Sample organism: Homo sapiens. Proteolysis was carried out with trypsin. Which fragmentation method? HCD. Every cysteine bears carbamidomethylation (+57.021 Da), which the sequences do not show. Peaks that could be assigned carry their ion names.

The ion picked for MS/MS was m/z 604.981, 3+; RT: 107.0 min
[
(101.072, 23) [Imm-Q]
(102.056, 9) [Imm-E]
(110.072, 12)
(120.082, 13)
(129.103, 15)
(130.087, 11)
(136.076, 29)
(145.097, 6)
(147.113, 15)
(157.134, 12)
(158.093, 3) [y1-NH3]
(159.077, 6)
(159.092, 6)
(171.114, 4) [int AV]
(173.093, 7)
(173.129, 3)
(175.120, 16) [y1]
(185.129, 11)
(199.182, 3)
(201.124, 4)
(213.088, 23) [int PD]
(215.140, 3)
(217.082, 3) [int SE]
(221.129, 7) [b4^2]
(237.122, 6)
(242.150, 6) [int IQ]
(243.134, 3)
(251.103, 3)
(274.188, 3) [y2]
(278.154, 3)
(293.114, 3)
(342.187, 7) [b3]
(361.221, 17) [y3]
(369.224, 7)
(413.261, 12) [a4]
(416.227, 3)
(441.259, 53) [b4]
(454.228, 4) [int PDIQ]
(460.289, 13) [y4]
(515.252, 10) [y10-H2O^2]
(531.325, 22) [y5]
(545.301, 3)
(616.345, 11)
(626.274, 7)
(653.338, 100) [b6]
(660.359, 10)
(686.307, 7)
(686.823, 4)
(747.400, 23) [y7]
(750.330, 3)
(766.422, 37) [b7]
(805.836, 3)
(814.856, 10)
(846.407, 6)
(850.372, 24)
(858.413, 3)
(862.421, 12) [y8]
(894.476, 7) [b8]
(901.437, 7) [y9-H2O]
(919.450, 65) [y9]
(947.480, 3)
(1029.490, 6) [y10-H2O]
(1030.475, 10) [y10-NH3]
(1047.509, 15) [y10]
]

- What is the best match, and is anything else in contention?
  #1 RNAVPDIQGDSEAVSVR - 99%

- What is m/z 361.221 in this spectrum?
  The peak at m/z 361.221 is y3: the last 3 residues (SVR), charge 1+.